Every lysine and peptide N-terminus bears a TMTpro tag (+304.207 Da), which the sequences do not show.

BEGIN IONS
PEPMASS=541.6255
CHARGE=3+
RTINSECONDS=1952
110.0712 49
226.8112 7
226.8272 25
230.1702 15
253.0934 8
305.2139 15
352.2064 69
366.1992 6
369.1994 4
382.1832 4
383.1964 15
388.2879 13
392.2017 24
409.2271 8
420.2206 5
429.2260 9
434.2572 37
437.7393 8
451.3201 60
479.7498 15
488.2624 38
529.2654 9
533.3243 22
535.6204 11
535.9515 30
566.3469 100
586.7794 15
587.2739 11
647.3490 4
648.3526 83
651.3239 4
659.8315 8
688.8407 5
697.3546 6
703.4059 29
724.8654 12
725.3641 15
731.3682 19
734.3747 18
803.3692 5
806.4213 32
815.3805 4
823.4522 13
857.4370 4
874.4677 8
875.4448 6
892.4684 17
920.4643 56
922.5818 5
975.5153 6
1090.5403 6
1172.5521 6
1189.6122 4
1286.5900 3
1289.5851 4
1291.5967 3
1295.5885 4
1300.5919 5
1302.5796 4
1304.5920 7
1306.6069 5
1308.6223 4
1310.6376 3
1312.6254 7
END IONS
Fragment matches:
* 451.3201 = y(1)+ +K
* 566.3469 = y(2)+ +D
* 703.4059 = y(3)+ +H
* 352.2064 = y(3)++
* 409.2271 = y(4)++ +N
* 874.4677 = y(5)+ +G
* 437.7393 = y(5)++
* 975.5153 = y(6)+ +T
* 488.2624 = y(6)++
* 1090.5403 = y(7)+ +D
* 1189.6122 = y(8)+ +V
* 434.2572 = b(1)+ +E
* 533.3243 = b(2)+ +V
* 648.3526 = b(3)+ +D
* 806.4213 = b(5)+ +TG
* 920.4643 = b(6)+ +N
* 529.2654 = b(7)++ +H
* 1172.5521 = b(8)+ +D
* 586.7794 = b(8)++
* 857.4370 = y(5)-NH3+
* 429.2260 = y(5)-NH3++
* 479.7498 = y(6)-NH3++
* 892.4684 = a(6)+
* 535.6204 = prec-H2O+++
* 535.9515 = prec-NH3+++
* 253.0934 = HD internal
* 110.0712 = H immonium
* 305.2139 = cleaved tag
Candidate peptides: {"EVDTGNHDK": "confident"}
Modified residues: only the fixed ones | Molecular formula: C56[13C]14H113N15[15N]4O24 | Monoisotopic mass: 1621.8557 Da | Precursor mass error: -0.6 ppm | Explained intensity: 71% | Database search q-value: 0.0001 | Protein match: Protein-export membrane protein SecF (secF, Q6MKZ3) | Position in protein: 225-233 | Taxon: Bdellovibrio bacteriovorus | Order not shown by the fragments: none

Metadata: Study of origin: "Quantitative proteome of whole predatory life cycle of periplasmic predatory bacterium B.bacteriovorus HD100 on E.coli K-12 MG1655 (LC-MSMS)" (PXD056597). Sample species: Bdellovibrio bacteriovorus HD100. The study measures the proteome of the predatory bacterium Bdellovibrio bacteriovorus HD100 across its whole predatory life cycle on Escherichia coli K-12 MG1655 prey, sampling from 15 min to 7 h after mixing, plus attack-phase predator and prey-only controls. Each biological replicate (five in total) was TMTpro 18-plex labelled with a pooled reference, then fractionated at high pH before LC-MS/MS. Experimental condition: strain: HD100 and K-12 MG1655; material: cell pellet; genotype: wild type; medium: Ca/HEPES buffer. Digestion was done with trypsin. Note that the instrument was Orbitrap Fusion Lumos.